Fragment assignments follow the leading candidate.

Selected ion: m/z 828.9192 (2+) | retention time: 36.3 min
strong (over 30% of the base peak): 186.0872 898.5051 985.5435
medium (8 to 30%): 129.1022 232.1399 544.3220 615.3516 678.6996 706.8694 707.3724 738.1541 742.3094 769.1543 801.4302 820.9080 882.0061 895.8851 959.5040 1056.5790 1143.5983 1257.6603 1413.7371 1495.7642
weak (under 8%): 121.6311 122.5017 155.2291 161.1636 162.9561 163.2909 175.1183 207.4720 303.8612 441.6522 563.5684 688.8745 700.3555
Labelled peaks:
* 175.1183 = y1
* 232.1399 = y2
* 544.3220 = y5
* 615.3516 = y6
* 898.5051 = y9
* 985.5435 = y10
* 1056.5790 = y11
* 1143.5983 = y12
* 1257.6603 = y13
* 186.0872 = b2
* 742.3094 = b8-NH3
Assignment: ANVDNSASPSVAQLAGR
Match probability: 0.99
Mods: none
Chemical formula: C67H113N23O26
Monoisotopic mass: 1655.8227 Da
Precursor error: +0.7 ppm
Backbone bonds with an ion: 10 of 16
Source protein: CapZ-interacting protein (RCSD1, Q6JBY9)
Species: Homo sapiens
Neutral mass: 1655.824 Da

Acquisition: Species of origin: Homo sapiens. Fragmentation technique: HCD.